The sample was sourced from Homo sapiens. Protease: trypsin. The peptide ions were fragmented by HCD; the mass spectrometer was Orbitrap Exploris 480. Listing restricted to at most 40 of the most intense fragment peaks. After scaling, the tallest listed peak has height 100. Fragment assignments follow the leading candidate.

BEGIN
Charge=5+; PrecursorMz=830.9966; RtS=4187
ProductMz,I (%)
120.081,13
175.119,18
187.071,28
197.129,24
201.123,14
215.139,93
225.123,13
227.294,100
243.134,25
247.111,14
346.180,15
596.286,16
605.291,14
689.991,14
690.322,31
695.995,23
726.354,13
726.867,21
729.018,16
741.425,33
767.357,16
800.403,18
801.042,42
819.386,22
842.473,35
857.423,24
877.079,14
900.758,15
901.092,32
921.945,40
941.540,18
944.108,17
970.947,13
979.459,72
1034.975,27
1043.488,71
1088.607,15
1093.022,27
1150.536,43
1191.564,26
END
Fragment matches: 175.119 y1, 726.867 y13++, 800.403 y14++, 857.423 y15++, 921.945 y16++, 979.459 y17++, 1043.488 y18++, 695.995 y18+++, 1093.022 y19++, 729.018 y19+++, 1150.536 y20++, 767.357 y20+++, 801.042 y21+++, 877.079 y23+++, 900.758 y24+++, 243.134 b2, 605.291 b11++, 726.354 b13++, 819.386 b15++, 970.947 y17-NH3++, 1034.975 y18-NH3++, 225.123 b2-H2O, 1191.564 b11-H2O, 596.286 b11-H2O++, 215.139 a2, 187.071 int(GE), 201.123 int(LS), 120.081 imm(F), 901.092 y24+++ 13C
Top candidate: EIGEATEHLTQLEADLTDVQDENFNANHALSGLERDR (90%)
Calculated mass: 4149.9475 Da
Mass error: -0.2 ppm
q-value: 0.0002
Precursor neutral mass: 4149.947 Da